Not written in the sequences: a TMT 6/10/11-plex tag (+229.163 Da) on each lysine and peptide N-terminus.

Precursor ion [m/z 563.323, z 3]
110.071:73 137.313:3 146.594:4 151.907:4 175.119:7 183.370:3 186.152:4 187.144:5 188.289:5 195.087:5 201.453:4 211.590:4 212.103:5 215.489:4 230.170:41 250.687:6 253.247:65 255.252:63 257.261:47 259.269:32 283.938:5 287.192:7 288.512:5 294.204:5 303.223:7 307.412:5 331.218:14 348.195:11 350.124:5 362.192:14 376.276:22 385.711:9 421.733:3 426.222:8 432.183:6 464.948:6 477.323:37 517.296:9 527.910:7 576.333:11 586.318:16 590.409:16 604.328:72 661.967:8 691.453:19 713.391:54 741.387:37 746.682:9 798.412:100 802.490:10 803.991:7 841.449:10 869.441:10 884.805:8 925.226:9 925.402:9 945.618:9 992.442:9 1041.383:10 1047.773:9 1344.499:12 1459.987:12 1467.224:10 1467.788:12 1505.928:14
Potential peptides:
  TWSHGAQTLTK (confident, 99%)
Chemical formula: C70[13C]8H124N18[15N]2O21; Monoisotopic mass: 1686.9459 Da; Matched intensity: 55%; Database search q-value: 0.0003; Protein's organism: Pisum sativum; Neutral mass: 1686.947 Da; Residues whose order the peaks leave open: none
Peak identities:
110.07  imm H
195.09  int. HG
230.17  whole tag
287.19  y3-NH3++
303.22  a1
331.22  b1
362.19  b4-H2O++
376.28  y1
426.22  b6-H2O++
477.32  y2
517.30  b2
576.33  a3
586.32  b3-H2O
590.41  y3
604.33  b3
691.45  y4
713.39  a4
741.39  b4
798.41  b5
802.49  y5-NH3
841.45  a6
869.44  b6

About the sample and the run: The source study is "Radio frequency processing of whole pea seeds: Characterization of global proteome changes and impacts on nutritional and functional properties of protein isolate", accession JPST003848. The sample was prepared from Lathyrus oleraceus subsp. oleraceus. The sample: material: seed protein isolate. The sample was digested using trypsin. Mass spectrometer: Q Exactive.